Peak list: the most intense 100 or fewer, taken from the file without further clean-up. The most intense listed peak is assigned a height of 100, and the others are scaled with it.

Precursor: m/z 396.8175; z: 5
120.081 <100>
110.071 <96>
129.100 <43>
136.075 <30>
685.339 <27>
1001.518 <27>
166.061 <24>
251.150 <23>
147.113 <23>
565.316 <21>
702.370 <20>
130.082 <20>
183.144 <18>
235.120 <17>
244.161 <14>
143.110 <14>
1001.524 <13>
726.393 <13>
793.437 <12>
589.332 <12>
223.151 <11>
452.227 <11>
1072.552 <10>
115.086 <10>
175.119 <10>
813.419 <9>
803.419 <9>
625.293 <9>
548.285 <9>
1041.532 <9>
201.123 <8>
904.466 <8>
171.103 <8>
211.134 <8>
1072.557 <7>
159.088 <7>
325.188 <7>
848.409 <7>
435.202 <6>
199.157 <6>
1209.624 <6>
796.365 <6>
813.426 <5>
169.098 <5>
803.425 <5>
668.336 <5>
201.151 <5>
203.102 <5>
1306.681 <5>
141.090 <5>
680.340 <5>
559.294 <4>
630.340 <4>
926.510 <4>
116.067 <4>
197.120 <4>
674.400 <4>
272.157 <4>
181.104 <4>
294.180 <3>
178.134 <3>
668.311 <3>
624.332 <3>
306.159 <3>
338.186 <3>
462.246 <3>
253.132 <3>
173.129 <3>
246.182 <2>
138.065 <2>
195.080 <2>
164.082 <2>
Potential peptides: {"VIHPINPHAPTTHLNYR": "99%"}
Modified residues: none; Monoisotopic mass: 1979.0490 Da; Error: +1.1 ppm; Matched intensity: 39%; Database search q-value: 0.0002; Peptide ends: one end was not made by the enzyme; Order not shown by the fragments: V1-N6
What each peak is: immonium H = 110.071; immonium Y = 136.075; y1 = 175.119; int PHA = 306.159; int PIN = 325.188; y2 = 338.186; y3-17 = 435.202; y3 = 452.227; int HPIN = 462.246; y4-17 = 548.285; y4 = 565.316; b11(2+) = 589.332; int PINPHA = 630.340; b6 = 674.400; y5-17 = 685.339; y5 = 702.370; y6 = 803.419; b15-17(2+) = 813.426; y7 = 904.466; y8 = 1001.518; y9 = 1072.552; y10 = 1209.624; y11 = 1306.681

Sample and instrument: Digestion was done with trypsin.